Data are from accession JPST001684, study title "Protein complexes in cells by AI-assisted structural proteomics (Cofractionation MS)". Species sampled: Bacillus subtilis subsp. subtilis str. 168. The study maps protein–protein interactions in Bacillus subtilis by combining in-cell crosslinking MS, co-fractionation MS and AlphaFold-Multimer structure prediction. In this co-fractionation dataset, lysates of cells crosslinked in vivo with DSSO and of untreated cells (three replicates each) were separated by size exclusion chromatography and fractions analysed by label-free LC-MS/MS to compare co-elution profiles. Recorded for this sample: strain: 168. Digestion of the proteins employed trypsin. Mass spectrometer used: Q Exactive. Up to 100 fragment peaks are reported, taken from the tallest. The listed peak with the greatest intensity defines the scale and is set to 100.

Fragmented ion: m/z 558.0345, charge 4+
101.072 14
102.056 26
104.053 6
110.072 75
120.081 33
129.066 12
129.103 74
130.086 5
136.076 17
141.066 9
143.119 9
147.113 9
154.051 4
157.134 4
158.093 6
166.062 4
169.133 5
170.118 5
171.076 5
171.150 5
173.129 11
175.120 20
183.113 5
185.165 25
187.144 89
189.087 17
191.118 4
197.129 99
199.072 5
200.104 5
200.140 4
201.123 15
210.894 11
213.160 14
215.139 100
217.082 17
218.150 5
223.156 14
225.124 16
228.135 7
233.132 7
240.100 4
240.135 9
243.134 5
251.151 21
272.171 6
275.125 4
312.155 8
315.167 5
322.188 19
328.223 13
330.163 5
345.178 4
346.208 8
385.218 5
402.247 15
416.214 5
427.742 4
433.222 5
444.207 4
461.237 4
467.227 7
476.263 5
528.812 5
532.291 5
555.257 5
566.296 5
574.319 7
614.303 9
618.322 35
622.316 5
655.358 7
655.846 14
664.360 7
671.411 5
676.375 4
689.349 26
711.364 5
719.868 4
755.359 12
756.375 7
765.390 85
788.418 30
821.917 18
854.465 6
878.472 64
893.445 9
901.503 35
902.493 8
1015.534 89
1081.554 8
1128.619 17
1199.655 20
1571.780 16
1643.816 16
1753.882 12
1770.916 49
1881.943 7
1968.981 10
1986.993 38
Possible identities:
1. ELSEKADEQAIHIFSENLR (prob. 99%)
Calculated mass: 2228.1073 Da
Error: +0.7 ppm
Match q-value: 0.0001
Protein match: Uncharacterized protein YdcI (ydcI, O31489)
Protein positions: 292-310
Taxon: Bacillus subtilis
Neutral mass: 2228.109 Da
Order not shown by the fragments: E1-L2, D7-E8, S15-E16, N17-L18
Explained peaks: {"101.07": "imm(Q)", "102.06": "a1", "110.07": "imm(H)", "120.08": "imm(F)", "158.09": "y1-NH3", "173.13": "int(LS-CO)", "175.12": "y1", "183.11": "int(LS-H2O)", "189.09": "int(SE-CO)", "199.07": "int(SE-H2O)", "200.10": "int(QA)", "200.14": "int(KA)", "201.12": "int(LS)", "215.14": "a2", "217.08": "int(SE)", "223.16": "int(IH-CO)", "225.12": "b2-H2O", "228.14": "int(NL)", "243.13": "b2", "251.15": "int(IH)", "312.16": "b3-H2O", "315.17": "int(KAD)", "322.19": "int(AIH)", "330.16": "b3", "345.18": "int(SEK)", "385.22": "y3-NH3", "402.25": "y3", "416.21": "int(SEKA)", "444.21": "int(EKAD)", "618.32": "y5", "655.36": "y11-H2O++", "655.85": "y11-NH3++", "664.36": "y11++", "755.36": "b7-H2O", "765.39": "y6", "821.92": "y14++", "878.47": "y7", "1015.53": "y8", "1128.62": "y9", "1199.66": "y10", "1571.78": "y13", "1753.88": "y15-NH3", "1770.92": "y15", "1881.94": "y16-H2O", "1968.98": "y17-H2O", "1986.99": "y17"}